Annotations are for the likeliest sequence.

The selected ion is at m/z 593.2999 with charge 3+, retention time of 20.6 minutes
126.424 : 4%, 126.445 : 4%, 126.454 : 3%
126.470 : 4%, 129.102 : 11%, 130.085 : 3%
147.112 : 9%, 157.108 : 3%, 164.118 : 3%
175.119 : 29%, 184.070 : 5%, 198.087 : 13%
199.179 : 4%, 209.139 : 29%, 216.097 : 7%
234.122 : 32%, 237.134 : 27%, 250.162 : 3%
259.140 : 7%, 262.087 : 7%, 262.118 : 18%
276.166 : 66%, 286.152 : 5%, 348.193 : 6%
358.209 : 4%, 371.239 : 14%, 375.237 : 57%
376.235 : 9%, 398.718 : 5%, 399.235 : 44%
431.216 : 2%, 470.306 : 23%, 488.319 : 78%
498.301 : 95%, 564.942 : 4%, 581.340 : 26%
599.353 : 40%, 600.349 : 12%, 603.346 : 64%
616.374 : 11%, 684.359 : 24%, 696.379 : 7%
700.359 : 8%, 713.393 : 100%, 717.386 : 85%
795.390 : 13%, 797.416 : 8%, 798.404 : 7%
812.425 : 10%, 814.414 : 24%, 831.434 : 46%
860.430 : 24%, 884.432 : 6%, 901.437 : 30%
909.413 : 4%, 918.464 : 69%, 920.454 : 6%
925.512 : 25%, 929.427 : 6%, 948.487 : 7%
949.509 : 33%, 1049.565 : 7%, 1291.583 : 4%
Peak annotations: {"y1": 175.12, "y2": 276.17, "y3": 375.24, "y4": 488.32, "y5": 603.35, "y6": 717.39, "y7": 831.43, "y8": 918.46, "b2": 286.15, "b3": 399.24, "b4": 498.30, "b5": 599.35, "b6": 713.39, "b7": 860.43, "y1-H2O": 157.11, "y2-NH3": 259.14, "y3-NH3": 358.21, "y4-H2O": 470.31, "y6-NH3": 700.36, "y8-NH3": 901.44, "b5-H2O": 581.34, "b6-H2O++": 348.19, "a3": 371.24, "int TN-H2O": 198.09, "int TN": 216.10, "int NM[Oxidation]": 262.09}
Peptide matches:
1) REIVTNM[Oxidation]SNNDLVTR (confidence 0.99)
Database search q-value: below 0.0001
Residues the ladder does not order: R1-E2

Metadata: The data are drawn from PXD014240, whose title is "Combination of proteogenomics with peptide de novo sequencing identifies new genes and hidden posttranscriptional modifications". The sample was taken from Sordaria macrospora. Recorded for this sample: strain: R19027 (wild type); genotype: wild type; genome: PRJNA391581; material: mycelium; time: 7 days; medium: BMM liquid medium; method: trypsin digestion, pH 8. The protein sample was treated with trypsin for digestion.